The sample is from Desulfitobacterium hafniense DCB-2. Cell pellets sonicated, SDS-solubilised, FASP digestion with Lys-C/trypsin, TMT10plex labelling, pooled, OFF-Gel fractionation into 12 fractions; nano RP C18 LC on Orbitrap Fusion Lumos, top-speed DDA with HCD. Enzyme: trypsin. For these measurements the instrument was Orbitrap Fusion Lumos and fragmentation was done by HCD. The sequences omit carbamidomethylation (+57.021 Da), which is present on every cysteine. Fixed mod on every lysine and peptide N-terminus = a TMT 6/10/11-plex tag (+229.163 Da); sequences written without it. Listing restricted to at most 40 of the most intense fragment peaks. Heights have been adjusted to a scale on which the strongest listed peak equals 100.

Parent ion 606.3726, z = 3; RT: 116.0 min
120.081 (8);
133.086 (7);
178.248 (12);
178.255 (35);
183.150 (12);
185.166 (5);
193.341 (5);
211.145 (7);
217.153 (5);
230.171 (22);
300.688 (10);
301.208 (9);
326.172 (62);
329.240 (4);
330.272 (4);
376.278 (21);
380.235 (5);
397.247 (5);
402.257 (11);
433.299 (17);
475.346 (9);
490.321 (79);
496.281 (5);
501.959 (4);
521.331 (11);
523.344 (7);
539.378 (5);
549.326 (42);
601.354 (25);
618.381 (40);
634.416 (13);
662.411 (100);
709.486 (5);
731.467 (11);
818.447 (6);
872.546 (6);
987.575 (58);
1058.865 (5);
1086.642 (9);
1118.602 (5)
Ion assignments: y1 at 376.28, y2 at 433.30, y2++ at 217.15, y3 at 490.32, y4 at 618.38, y5 at 731.47, b1 at 301.21, b2 at 402.26, b3 at 549.33, b4 at 662.41, b6 at 872.55, b7 at 987.58, b8 at 1086.64, y4-NH3 at 601.35, a3 at 521.33, a4 at 634.42, internal LP-CO at 183.15, internal LP at 211.15, internal PLD at 326.17, F immonium at 120.08, whole tag at 230.17
Best match: ATFLPLDVIQGGK, 99%
Modifications: only the fixed ones
Theoretical neutral mass: 1816.0864 Da
Explained intensity: 80%
Bonds covered: 11 of 12
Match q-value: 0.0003
Residues the ladder does not order: P5-L6